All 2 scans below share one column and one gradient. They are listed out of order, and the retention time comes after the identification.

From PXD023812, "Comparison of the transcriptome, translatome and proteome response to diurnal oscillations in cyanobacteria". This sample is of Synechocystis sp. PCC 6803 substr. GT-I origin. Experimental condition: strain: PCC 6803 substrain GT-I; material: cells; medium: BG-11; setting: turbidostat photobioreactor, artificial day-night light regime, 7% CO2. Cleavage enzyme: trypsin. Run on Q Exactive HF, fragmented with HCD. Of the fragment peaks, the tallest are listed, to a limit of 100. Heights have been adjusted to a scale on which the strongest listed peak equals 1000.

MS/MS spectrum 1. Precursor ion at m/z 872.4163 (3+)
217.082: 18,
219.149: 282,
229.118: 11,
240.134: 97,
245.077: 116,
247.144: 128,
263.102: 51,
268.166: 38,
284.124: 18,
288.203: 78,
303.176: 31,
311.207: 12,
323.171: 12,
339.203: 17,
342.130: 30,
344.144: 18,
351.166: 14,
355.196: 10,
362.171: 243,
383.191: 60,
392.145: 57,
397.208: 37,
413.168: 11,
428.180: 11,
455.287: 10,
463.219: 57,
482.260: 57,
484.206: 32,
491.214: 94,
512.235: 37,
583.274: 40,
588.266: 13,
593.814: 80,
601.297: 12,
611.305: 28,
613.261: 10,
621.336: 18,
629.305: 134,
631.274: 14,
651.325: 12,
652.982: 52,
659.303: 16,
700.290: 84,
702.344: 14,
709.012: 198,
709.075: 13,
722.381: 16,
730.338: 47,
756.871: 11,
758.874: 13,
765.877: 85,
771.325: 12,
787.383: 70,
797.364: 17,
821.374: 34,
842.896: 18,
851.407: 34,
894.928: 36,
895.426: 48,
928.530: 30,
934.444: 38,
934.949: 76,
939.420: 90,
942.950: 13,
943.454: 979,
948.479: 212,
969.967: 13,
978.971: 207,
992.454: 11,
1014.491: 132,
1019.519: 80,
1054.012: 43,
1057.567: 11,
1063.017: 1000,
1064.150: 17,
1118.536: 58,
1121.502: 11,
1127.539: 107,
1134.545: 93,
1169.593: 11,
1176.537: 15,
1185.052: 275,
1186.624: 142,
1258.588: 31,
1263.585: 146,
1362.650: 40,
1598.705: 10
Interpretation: VFDEPAAPSQGSQN[Deamidated]EEGGRQIELR 99%
Explained peaks:
- internal DE-28, 217.08
- a2, 219.15
- internal PAA, 240.13
- internal DE, 245.08
- b2, 247.14
- internal FD, 263.10
- y2, 288.20
- internal DEP, 342.13
- b3, 362.17
- internal FDE, 392.15
- internal DEPA, 413.17
- a4, 463.22
- b4, 491.21
- b5, 588.27
- y10^2+, 593.81
- y11^2+, 651.33
- b6, 659.30
- a7, 702.34
- b7, 730.34
- y13^2+, 758.87
- y14^2+, 787.38
- y15-17^2+, 842.90
- y15^2+, 851.41
- y16^2+, 894.93
- y16^2+ isotope, 895.43
- y8, 928.53
- y17-18^2+, 934.44
- y17-17^2+, 934.95
- y17^2+, 943.45
- y18-18^2+, 969.97
- y18^2+, 978.97
- y19^2+, 1014.49
- y20-18^2+, 1054.01
- y9, 1057.57
- y20^2+, 1063.02
- y21-18^2+, 1118.54
- y21^2+, 1127.54
- y10-17, 1169.59
- y22-17^2+, 1176.54
- y22^2+, 1185.05
- y10, 1186.62
- y23^2+, 1258.59
Eluted at 35.1 min

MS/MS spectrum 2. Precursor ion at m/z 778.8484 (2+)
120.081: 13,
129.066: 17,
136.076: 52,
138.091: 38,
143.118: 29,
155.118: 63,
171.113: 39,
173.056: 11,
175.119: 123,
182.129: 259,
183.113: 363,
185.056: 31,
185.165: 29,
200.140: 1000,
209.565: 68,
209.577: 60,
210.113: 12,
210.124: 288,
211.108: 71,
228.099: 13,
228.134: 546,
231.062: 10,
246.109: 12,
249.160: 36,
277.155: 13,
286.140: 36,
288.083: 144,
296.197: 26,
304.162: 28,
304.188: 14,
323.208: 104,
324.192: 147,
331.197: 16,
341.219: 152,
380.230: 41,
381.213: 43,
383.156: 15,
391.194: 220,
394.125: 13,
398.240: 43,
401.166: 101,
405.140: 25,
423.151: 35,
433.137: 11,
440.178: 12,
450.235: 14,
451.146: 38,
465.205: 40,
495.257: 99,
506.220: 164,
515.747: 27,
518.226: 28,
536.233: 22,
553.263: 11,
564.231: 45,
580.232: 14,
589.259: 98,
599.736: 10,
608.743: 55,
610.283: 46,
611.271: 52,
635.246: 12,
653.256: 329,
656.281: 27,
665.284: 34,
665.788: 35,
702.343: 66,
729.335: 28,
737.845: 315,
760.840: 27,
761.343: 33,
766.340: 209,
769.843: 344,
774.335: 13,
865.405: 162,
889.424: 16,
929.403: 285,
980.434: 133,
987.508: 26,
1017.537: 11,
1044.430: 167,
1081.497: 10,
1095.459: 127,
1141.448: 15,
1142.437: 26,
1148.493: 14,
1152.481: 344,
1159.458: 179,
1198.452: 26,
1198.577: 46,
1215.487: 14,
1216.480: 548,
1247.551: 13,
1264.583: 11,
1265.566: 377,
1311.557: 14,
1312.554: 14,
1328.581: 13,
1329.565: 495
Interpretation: QVLGN[Deamidated]DYIM[Oxidation]DSER 99%
Explained peaks:
- Y immonium, 136.08
- internal LG-28, 143.12
- internal LG, 171.11
- internal GN[Deamidated], 173.06
- y1, 175.12
- a2, 200.14
- b2-18, 210.12
- b2-17, 211.11
- b2, 228.13
- internal N[Deamidated]D, 231.06
- internal YI-28, 249.16
- internal YI, 277.16
- internal LGN[Deamidated], 286.14
- internal GN[Deamidated]D, 288.08
- y2, 304.16
- b3-18, 323.21
- b3-17, 324.19
- b3, 341.22
- b4-18, 380.23
- b4-17, 381.21
- y3, 391.19
- internal N[Deamidated]DY, 394.13
- b4, 398.24
- internal LGN[Deamidated]D, 401.17
- internal GN[Deamidated]DY, 451.15
- y7^2+, 465.21
- b5-18, 495.26
- y4, 506.22
- y9^2+, 580.23
- y5-64, 589.26
- y10-18^2+, 599.74
- y10^2+, 608.74
- b6-18, 610.28
- b6-17, 611.27
- y5-18, 635.25
- y5, 653.26
- y11-18^2+, 656.28
- y11^2+, 665.28
- y11^2+ isotope, 665.79
- y6-64, 702.34
- y6, 766.34
- precursor-18^2+, 769.84
- b7-17, 774.34
- y7-64, 865.41
- y7, 929.40
- y8-64, 980.43
- y8, 1044.43
- y9-64, 1095.46
- y9-18, 1141.45
- y9-17, 1142.44
- b10-18, 1148.49
- y10-64, 1152.48
- y9, 1159.46
- y10, 1216.48
- y11-64, 1265.57
- y11-18, 1311.56
- y11-18 isotope, 1312.55
- y11, 1329.57
Eluted at 36.8 min